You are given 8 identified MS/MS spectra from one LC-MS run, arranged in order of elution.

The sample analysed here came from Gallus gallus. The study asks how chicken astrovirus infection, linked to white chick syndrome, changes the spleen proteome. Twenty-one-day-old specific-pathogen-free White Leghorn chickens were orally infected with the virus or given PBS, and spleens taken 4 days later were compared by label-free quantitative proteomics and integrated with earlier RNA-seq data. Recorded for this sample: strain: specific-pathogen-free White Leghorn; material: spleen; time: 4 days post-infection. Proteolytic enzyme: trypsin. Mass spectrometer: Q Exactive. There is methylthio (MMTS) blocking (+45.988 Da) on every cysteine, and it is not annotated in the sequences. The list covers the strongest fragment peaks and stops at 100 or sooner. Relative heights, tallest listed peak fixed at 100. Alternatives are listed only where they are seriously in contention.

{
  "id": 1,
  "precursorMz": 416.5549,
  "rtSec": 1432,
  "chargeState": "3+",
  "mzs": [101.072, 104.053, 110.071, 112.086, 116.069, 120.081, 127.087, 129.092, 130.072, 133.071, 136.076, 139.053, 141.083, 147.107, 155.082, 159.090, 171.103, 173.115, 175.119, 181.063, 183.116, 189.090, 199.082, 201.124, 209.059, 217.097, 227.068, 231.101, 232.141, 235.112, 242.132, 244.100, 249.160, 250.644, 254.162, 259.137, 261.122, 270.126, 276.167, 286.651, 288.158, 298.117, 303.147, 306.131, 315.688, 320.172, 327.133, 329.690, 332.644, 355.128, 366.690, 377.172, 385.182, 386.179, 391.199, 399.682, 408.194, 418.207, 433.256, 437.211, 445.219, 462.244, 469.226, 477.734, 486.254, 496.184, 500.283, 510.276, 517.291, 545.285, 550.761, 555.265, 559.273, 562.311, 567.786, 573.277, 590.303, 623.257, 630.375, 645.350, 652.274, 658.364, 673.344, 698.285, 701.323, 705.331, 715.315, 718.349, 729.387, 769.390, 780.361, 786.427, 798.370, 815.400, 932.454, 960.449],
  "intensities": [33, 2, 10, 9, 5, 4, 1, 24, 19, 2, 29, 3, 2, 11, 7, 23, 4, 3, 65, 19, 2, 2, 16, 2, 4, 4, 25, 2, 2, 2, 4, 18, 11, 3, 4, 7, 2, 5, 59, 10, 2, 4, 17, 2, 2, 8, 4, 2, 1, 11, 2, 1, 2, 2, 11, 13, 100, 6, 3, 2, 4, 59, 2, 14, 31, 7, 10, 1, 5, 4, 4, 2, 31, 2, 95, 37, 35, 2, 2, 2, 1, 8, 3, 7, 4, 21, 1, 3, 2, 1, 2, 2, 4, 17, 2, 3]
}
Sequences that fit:
- LYRPQQASER	high, 99%
Bonds covered: 7 of 9; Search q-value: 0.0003
Annotated peaks: 567.786 is y9++ | 175.119 is y1 | 101.072 is Q immonium | 559.273 is y9-NH3++ | 486.254 is y8++ | 136.076 is Y immonium | 815.400 is y7 | 249.160 is a2 | 112.086 is R-NH3 immonium | 658.364 is b5 | 545.285 is int. YRPQ | 701.323 is y6-NH3 | 798.370 is y7-NH3 | 433.256 is b3 | 718.349 is y6 | 630.375 is a5 | 329.690 is b5++ | 786.427 is b6 | 510.276 is int. RPQQ

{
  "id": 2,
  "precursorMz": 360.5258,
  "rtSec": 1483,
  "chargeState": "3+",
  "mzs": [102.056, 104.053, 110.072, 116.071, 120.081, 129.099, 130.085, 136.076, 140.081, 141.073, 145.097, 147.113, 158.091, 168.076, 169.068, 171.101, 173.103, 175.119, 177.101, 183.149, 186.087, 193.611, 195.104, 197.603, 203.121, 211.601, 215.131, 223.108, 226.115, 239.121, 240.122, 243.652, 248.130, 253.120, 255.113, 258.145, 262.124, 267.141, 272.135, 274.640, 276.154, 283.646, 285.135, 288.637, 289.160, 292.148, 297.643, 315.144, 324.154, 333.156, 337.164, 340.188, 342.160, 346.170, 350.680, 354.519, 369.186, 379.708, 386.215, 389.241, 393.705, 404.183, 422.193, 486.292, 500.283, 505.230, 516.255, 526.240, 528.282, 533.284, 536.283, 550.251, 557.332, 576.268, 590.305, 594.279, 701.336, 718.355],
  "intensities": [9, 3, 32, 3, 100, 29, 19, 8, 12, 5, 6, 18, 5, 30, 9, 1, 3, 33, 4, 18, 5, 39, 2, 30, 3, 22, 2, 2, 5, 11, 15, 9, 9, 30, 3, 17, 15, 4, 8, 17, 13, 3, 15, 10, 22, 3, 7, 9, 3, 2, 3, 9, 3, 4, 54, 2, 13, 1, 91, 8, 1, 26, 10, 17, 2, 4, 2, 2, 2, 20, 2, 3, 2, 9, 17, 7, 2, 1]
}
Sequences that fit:
- HFHTAPLEK	high, 99%
Bonds covered: 7 of 8; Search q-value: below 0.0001
Annotated peaks: 120.081 is F immonium | 110.072 is H immonium | 253.120 is b4-H2O++ | 404.183 is b3-H2O | 211.601 is b3++ | 130.085 is y1-NH3 | 147.113 is y1 | 258.145 is y2-H2O | 486.292 is y4 | 262.124 is b4++ | 285.135 is b2 | 276.154 is y2 | 288.637 is b5-H2O++ | 422.193 is b3 | 576.268 is b5-H2O | 243.652 is y4++ | 340.188 is int. PLE | 102.056 is E immonium | 389.241 is y3 | 297.643 is b5++ | 594.279 is b5 | 346.170 is b6++ | 505.230 is b4-H2O | 337.164 is b6-H2O++ | 354.519 is p-H2O+++ | 557.332 is y5 | 393.705 is b7-H2O++

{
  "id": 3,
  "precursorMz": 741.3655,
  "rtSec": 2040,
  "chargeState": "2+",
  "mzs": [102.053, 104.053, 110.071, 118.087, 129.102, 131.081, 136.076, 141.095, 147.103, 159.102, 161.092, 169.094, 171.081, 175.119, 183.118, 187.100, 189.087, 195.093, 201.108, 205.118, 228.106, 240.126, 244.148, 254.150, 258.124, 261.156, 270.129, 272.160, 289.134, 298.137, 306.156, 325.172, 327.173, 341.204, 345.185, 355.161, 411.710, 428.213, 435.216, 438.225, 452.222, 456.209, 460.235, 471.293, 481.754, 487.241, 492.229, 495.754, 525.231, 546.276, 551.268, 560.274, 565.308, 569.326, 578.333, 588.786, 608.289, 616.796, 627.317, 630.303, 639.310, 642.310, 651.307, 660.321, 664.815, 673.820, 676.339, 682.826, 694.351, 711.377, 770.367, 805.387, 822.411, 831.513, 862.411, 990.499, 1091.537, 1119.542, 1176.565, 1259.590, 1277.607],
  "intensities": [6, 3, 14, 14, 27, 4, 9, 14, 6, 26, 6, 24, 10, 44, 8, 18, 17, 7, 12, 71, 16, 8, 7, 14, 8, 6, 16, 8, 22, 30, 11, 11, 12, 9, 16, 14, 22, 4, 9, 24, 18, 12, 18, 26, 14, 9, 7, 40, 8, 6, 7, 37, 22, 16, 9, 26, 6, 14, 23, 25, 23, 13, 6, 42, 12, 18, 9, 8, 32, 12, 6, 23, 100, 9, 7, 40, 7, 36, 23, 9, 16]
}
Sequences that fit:
- KEGHLEQPAEGTSV	high, 99%
Bonds covered: 10 of 13; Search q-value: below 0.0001
Annotated peaks: 822.411 is b7 | 205.118 is y2 | 660.321 is y7 | 495.754 is b9++ | 990.499 is b9 | 560.274 is b10++ | 1119.542 is b10 | 694.351 is b6 | 298.137 is b3-NH3 | 588.786 is b11++ | 630.303 is b12-H2O++ | 805.387 is b7-NH3 | 639.310 is b12++ | 1176.565 is b11 | 411.710 is b7++ | 565.308 is b5 | 673.820 is b13-H2O++ | 460.235 is b8++ | 452.222 is b4 | 189.087 is int. TS | 1277.607 is b12 | 118.087 is y1 | 110.071 is H immonium | 355.161 is int. EQP | 642.310 is y7-H2O | 456.209 is int. PAEGT | 676.339 is b6-H2O | 487.241 is b9-NH3++ | 682.826 is b13++ | 551.268 is b10-H2O++ | 492.229 is y5 | 770.367 is y8-H2O | 161.092 is int. TS-CO

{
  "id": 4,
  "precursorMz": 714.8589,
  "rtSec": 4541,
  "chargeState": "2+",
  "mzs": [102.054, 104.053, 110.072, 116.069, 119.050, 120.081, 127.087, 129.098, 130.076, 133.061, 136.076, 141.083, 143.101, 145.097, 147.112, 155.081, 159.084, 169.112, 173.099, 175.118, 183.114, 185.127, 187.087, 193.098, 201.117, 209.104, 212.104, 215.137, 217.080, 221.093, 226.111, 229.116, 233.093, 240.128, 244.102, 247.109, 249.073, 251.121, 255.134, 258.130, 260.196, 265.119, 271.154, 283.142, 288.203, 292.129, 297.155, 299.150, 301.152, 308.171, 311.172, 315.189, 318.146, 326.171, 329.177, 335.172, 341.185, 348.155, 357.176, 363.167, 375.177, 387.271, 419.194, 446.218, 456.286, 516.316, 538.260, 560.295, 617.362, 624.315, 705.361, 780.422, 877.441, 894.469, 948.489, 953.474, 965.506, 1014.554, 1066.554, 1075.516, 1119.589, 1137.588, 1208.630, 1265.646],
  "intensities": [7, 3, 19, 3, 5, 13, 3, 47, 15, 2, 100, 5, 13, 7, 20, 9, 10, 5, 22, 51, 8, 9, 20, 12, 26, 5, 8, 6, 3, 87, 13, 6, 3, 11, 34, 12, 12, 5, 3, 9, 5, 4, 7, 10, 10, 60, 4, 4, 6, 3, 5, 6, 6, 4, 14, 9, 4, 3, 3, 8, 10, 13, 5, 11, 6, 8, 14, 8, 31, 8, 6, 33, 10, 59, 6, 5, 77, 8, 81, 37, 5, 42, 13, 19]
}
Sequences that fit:
- YGAATANYTEVLR	high, 99%
Bonds covered: 12 of 12; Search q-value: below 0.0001
Annotated peaks: 136.076 is Y immonium | 221.093 is b2 | 1066.554 is y9 | 965.506 is y8 | 292.129 is b3 | 894.469 is y7 | 175.118 is y1 | 1137.588 is y10 | 780.422 is y6 | 617.362 is y5 | 1265.646 is y12 | 387.271 is y3 | 1208.630 is y11 | 193.098 is a2 | 247.109 is int. YT-H2O | 877.441 is y7-NH3 | 288.203 is y2 | 335.172 is a4 | 560.295 is y10-H2O++ | 516.316 is y4 | 363.167 is b4 | 102.054 is E immonium | 301.152 is int. GAAT | 229.116 is int. EV | 948.489 is y8-NH3 | 1119.589 is y10-H2O | 265.119 is int. YT

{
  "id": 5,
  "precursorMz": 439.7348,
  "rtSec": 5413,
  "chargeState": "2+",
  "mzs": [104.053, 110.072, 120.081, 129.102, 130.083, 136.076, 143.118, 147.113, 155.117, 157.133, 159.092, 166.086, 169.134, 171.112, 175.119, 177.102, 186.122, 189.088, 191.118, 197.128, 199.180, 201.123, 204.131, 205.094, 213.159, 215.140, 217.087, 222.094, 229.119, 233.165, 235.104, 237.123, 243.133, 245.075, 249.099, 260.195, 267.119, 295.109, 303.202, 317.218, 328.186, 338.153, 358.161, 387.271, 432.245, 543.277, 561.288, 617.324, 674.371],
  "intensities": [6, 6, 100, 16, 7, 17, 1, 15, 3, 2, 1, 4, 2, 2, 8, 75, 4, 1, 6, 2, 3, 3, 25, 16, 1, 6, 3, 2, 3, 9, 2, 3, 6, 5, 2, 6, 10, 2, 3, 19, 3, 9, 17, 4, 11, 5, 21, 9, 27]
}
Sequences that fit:
- GFLEDLGK	high, 99%
Bonds covered: 5 of 7; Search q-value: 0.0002
Annotated peaks: 120.081 is F immonium | 177.102 is a2 | 674.371 is y6 | 561.288 is y5 | 317.218 is y3 | 358.161 is int. LED | 205.094 is b2 | 129.102 is y1-H2O | 147.113 is y1 | 432.245 is y4 | 243.133 is int. LE | 215.140 is int. LE-CO | 543.277 is y5-H2O | 245.075 is int. ED | 186.122 is y2-H2O | 201.123 is int. DL-CO | 229.119 is int. DL | 171.112 is int. LG | 143.118 is int. LG-CO

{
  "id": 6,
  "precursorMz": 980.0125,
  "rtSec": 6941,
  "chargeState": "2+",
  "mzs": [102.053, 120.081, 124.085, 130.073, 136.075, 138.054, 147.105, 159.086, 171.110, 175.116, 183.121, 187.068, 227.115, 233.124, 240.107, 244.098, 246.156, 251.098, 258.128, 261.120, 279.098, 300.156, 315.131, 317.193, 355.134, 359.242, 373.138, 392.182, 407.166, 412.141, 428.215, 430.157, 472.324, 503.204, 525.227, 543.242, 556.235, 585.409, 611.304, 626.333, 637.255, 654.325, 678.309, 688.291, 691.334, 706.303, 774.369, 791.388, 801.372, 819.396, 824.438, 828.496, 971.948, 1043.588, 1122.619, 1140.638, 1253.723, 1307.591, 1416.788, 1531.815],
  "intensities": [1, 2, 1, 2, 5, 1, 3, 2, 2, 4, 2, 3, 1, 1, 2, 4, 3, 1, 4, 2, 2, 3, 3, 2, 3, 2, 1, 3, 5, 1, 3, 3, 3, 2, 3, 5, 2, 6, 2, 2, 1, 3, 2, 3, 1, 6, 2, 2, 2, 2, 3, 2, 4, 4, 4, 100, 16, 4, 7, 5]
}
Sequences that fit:
- LGEQDYLPSQQDILLAR	high, 99%
Bonds covered: 11 of 16; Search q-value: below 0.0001
Annotated peaks: 1140.638 is y10 | 1253.723 is y11 | 1416.788 is y12 | 585.409 is y5 | 706.303 is b6 | 1531.815 is y13 | 136.075 is Y immonium | 543.242 is b5 | 1043.588 is y9 | 1122.619 is y10-H2O | 315.131 is int. GEQ | 392.182 is int. DYL | 246.156 is y2 | 430.157 is int. GEQD | 428.215 is b4 | 472.324 is y4 | 300.156 is b3 | 525.227 is b5-H2O | 688.291 is b6-H2O | 819.396 is b7 | 678.309 is a6 | 279.098 is int. DY | 828.496 is y7 | 359.242 is y3 | 556.235 is int. PSQQD | 801.372 is b7-H2O | 373.138 is int. EQD

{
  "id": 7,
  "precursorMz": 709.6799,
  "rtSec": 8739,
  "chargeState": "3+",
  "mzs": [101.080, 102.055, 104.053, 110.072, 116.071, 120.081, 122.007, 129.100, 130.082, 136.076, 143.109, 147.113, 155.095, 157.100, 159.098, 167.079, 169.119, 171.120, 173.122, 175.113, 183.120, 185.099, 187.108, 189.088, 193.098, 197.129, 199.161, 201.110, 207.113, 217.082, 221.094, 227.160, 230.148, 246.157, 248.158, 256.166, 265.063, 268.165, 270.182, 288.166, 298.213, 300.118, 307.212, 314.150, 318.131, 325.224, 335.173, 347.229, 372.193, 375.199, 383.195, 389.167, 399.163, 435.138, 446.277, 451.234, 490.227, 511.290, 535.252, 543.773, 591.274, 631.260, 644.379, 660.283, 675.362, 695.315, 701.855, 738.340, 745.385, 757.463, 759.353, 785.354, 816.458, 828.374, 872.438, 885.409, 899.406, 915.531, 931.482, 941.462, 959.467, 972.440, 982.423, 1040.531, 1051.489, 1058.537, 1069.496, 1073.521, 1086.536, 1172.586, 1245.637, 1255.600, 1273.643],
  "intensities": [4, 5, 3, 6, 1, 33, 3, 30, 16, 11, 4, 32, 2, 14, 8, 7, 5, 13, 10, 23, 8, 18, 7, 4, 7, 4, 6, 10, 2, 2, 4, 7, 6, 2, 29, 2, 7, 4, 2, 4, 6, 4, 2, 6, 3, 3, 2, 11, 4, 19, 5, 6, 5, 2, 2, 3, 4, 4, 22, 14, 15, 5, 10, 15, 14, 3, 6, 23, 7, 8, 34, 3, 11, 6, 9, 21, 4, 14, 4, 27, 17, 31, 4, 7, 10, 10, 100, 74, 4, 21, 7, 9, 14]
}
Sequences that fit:
- KPVADCVISVPSFFTDAER	high, 99%
Bonds covered: 13 of 18; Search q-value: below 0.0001
Annotated peaks: 1069.496 is y9 | 759.353 is b7 | 120.081 is F immonium | 972.440 is y8 | 941.462 is b9-H2O | 738.340 is y6 | 535.252 is y9++ | 885.409 is y7 | 375.199 is y3 | 959.467 is b9 | 660.283 is b6 | 591.274 is y5 | 1058.537 is b10 | 1051.489 is y9-H2O | 872.438 is b8 | 1255.600 is y11 | 187.108 is int. SV | 1040.531 is b10-H2O | 631.260 is int. PVADCV | 383.195 is int. PVAD | 102.055 is E immonium | 490.227 is y4 | 197.129 is int. PV | 189.088 is int. TD-CO | 511.290 is b5 | 268.165 is int. PVA | 325.224 is b3 | 217.082 is int. TD | 435.138 is int. VADC | 307.212 is b3-H2O

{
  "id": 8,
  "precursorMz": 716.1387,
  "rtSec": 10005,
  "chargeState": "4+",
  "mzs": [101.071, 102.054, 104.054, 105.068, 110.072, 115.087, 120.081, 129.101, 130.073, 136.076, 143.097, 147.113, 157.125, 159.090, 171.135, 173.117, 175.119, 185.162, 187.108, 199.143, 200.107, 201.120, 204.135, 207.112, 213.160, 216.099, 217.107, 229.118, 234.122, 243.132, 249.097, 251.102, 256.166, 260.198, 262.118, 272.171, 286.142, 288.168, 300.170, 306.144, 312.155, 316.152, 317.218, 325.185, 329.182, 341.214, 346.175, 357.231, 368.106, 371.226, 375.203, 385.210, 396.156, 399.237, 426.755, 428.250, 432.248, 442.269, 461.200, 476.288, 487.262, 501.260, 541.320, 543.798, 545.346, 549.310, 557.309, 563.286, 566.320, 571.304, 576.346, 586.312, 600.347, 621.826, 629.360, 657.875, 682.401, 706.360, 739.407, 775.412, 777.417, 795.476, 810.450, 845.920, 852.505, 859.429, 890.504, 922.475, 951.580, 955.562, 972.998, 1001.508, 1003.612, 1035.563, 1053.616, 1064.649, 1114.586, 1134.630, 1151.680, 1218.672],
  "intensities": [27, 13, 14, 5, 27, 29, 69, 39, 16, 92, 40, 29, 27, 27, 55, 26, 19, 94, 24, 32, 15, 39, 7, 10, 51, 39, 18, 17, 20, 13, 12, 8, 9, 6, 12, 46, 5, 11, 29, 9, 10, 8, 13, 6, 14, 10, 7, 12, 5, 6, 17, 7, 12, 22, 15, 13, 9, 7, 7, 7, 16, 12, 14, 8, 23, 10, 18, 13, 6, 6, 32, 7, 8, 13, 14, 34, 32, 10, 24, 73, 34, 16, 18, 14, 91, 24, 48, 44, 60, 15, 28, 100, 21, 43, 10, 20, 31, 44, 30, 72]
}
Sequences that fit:
- AALERPFTDLQAAYYSIVGLHSLGLR	high, 99%
Bonds covered: 17 of 25; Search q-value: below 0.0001
Annotated peaks: 1001.508 is b9 | 136.076 is Y immonium | 852.505 is y8 | 120.081 is F immonium | 951.580 is y9 | 657.875 is y12++ | 682.401 is y6 | 576.346 is y11++ | 1114.586 is b10 | 1151.680 is y11 | 115.087 is a2 | 101.071 is Q immonium | 110.072 is H immonium | 173.117 is y3++ | 739.407 is y13++ | 545.346 is y5 | 399.237 is int. LER | 1064.649 is y10 | 175.119 is y1 | 810.450 is y15++ | 795.476 is y7 | 426.755 is y8++ | 541.320 is b5 | 102.054 is E immonium | 621.826 is b11++ | 501.260 is b9++ | 256.166 is b3 | 306.144 is int. AAY | 461.200 is int. PFTD | 346.175 is int. PFT | 385.210 is b4 | 476.288 is y9++ | 371.226 is int. SLGL